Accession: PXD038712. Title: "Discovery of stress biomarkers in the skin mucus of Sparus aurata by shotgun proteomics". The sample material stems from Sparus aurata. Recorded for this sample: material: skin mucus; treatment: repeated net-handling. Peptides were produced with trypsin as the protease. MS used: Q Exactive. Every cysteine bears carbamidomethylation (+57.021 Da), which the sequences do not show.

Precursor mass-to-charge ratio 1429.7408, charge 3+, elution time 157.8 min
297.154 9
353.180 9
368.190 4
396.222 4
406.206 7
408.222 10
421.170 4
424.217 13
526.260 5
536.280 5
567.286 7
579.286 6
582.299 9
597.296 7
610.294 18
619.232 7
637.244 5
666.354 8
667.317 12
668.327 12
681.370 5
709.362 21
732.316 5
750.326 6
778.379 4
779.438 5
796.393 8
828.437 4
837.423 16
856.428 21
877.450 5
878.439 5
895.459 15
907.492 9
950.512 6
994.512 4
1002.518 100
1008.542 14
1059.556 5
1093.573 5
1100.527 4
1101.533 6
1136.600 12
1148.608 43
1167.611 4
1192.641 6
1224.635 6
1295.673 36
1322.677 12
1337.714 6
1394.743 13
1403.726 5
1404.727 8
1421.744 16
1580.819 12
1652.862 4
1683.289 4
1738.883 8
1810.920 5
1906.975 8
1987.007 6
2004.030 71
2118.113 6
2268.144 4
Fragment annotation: 408.222: y3 +FNK, 536.280: y4 +Q, 667.317: y5 +M, 837.423: y7 +GI, 950.512: y8 +L, 1148.608: y10 +PT, 1295.673: y11 +F, 1394.743: y12 +V, 1580.819: y13 +W, 1738.883: y15 +SA, 1906.975: y17 +PA, 2004.030: y18 +P, 1002.518: y18 2+, 526.260: b6, 597.296: b7 +A, 668.327: b8 +A, 796.393: b9 +Q, 895.459: b10 +V, 1008.542: b11 +L, 1136.600: b12 +Q, 1322.677: b13 +W, 1421.744: b14 +V, 1987.007: y18-NH3, 579.286: b7-H2O, 778.379: b9-H2O, 877.450: b10-H2O, 878.439: b10-NH3, 1403.726: b14-H2O, 1404.727: b14-NH3, 297.154: internal PQA, 353.180: internal PPAS, 368.190: internal PQAA, 421.170: internal SFAD, 424.217: internal PPASA, 567.286: internal PQAAAQ, 610.294: internal PPASAW
Best match: GATPQAAAQVLQWVSFADSEIIPPASAWVFPTLGIMQFNK (high, 99%)
Mods: none
Formula: C200H300N48O55S
Precursor error: +3.1 ppm
Explained intensity: 75%
Bond coverage: 21 of 39
Organism: Sparus aurata
Neutral mass: 4286.201 Da
Residues the ladder does not order: G1-A6, S15-I22, P24-A25, S26-A27, P31-T32, G34-I35, F38-K40